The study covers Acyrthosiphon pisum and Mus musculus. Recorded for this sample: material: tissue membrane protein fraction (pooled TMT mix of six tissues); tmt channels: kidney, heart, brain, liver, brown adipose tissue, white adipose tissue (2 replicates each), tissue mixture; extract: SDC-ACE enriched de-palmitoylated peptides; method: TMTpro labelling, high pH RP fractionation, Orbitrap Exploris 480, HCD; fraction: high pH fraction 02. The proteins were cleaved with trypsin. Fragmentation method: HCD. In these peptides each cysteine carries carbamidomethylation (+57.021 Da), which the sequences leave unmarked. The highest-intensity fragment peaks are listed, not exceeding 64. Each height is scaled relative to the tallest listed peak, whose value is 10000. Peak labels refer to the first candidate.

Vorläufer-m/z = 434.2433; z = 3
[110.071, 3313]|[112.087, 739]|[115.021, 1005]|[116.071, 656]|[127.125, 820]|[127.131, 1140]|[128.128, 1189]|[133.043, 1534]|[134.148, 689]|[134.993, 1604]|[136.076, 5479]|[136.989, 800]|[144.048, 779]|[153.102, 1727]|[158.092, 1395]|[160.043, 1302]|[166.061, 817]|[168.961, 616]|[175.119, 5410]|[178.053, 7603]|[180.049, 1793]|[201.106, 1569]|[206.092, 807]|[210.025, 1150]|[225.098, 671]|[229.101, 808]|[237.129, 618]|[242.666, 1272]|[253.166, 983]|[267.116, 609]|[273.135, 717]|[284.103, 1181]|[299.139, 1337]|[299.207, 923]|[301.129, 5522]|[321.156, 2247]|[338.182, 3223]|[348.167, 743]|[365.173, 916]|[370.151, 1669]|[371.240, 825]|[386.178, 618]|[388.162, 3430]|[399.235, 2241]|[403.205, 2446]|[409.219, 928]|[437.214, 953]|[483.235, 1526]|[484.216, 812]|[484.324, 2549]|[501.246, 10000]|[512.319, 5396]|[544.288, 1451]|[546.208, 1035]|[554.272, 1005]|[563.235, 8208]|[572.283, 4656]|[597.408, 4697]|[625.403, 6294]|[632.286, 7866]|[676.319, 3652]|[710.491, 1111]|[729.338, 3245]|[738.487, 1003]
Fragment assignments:
m/z 175.119: y1
m/z 403.205: y3
m/z 563.235: y4
m/z 676.319: y5
m/z 399.235: b3
m/z 512.319: b4
m/z 625.403: b5
m/z 738.487: b6
m/z 158.092: y1-NH3
m/z 386.178: y3-NH3
m/z 546.208: y4-NH3
m/z 253.166: b2-NH3
m/z 371.240: a3
m/z 484.324: a4
m/z 597.408: a5
m/z 710.491: a6
m/z 388.162: int. LCN
m/z 501.246: int. LLCN
m/z 112.087: immonium R-NH3
m/z 133.043: immonium C(cam)
Candidate peptides:
* LRELLLCNNR | almost certain
Modified residues: only the fixed ones; Chemical formula: C54H97N19O16S; Calculated monoisotopic mass: 1299.7081 Da; Intensity explained: 44%; Cleavages seen: 6 of 9; Source protein: Geranylgeranyl transferase type-2 subunit alpha (Rabggta, Q9JHK4); Precursor neutral mass: 1299.708 Da